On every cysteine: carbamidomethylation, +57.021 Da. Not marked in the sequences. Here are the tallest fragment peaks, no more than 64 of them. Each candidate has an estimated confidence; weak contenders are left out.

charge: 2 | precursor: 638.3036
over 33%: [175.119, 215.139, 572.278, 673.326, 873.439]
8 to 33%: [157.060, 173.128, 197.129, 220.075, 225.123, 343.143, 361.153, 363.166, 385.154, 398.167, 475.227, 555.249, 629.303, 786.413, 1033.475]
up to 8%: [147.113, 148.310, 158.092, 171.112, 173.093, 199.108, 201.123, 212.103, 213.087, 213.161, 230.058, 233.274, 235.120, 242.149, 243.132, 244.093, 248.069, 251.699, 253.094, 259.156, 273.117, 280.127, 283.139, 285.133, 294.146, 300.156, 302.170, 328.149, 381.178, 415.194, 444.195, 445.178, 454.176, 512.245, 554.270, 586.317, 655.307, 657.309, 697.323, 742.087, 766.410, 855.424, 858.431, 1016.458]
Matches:
1. EICSLTPGQDR (confidence 99%)
Chemical formula: C51H86N16O20S
Calculated monoisotopic mass: 1274.5925 Da
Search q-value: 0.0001
Protein match: Virulence protein SSD1 (MMYC01_205746, A0A175W0S7)
Protein positions: 831-841
Species: Madurella mycetomatis
Order not fixed by the main ion series: E1-I2, G8-D10
Assignments:
y1-NH3	158.09
int TP-CO	171.11
int SL-CO	173.13
y1	175.12
int TP	199.11
int SL	201.12
a2	215.14
int CS-CO	220.08
b2-H2O	225.12
int CS-H2O	230.06
b2	243.13
int QD	244.09
int CS	248.07
y2-NH3	273.12
int PGQ	283.14
int SLT	302.17
int ICS-H2O	343.14
int ICS	361.15
b3-H2O	385.15
int PGQD	398.17
y4	475.23
y5-H2O	554.27
y5-NH3	555.25
y5	572.28
p-H2O^2+	629.30
y6-H2O	655.31
y6	673.33
y7	786.41
y8-H2O	855.42
y8	873.44
y9-NH3	1016.46
y9	1033.48

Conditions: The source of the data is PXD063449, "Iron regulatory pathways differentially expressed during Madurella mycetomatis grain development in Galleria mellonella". Taxonomy: Madurella mycetomatis. Experimental condition: strain: MM55; material: mycelia; treatment: iron limitation; time: 7 days; medium: iron-deplete yeast nitrogen base with glucose and glutamine, pH 6.5; extract: SDS lysate, FASP tryptic digest. Enzyme used for proteolysis: trypsin. Fragmentation by HCD; spectra measured on Q Exactive.